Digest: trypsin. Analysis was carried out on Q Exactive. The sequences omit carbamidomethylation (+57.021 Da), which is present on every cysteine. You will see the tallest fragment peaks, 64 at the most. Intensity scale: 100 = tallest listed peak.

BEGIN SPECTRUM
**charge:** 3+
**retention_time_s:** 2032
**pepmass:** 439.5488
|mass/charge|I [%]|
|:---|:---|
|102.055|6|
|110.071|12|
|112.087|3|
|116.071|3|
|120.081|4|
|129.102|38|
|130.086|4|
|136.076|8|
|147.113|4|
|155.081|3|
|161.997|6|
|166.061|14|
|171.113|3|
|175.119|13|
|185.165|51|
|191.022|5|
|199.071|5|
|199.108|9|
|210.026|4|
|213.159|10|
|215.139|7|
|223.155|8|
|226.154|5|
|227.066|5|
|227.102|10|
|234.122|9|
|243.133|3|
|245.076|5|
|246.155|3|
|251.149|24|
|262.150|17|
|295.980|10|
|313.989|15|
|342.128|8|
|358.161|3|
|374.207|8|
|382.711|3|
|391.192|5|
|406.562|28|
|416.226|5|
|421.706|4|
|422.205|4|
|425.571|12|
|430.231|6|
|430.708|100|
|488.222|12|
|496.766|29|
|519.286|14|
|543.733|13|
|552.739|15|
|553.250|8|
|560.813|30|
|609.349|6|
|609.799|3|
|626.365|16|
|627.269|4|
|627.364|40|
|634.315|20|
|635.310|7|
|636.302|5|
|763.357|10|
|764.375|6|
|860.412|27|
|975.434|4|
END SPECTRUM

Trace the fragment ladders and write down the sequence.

Precursor: m/z 439.5488; charge: 3+; neutral mass: 1315.625 Da.

y ladder as read from the C-terminus, with water plus a proton (19.018) as the base:
y1 175.119: +156.101 = R
y2 262.150: +87.031 = S
y3 391.192: +129.042 = E
y4 519.286: +128.094 = K
y5 634.315: +115.029 = D
y6 763.357: +129.042 = E
y7 860.412: +97.055 = P
y8 975.434: +115.022 = D
Between the last y ion and the whole peptide (MH+): 341.20 = a gap of unknown composition

The steps fix [gap 341.20]DPEDKESR, where a mass stands for residues that they leave open.

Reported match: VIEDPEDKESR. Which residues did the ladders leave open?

Gap 341.20 -> VIE (341.195)
Whole peptide: calculated 1315.626 Da, measured 1315.625.

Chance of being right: 0.99
Peak identities: 430.708 y7^2+, 185.165 a2, 860.412 y7, 634.315 y5, 262.150 y2, 552.739 y9^2+, 519.286 y4, 175.119 y1, 543.733 y9-H2O^2+, 488.222 y8^2+, 213.159 b2, 227.102 internal PE, 763.357 y6, 199.108 internal PE-CO, 342.128 internal EDP, 215.139 internal IE-CO, 102.055 Imm-E, 227.066 internal ED-H2O, 391.192 y3, 245.076 internal ED, 975.434 y8, 422.205 y7-H2O^2+ iso1, 421.706 y7-H2O^2+, 243.133 internal IE, 358.161 internal IED, 112.087 Imm-R-NH3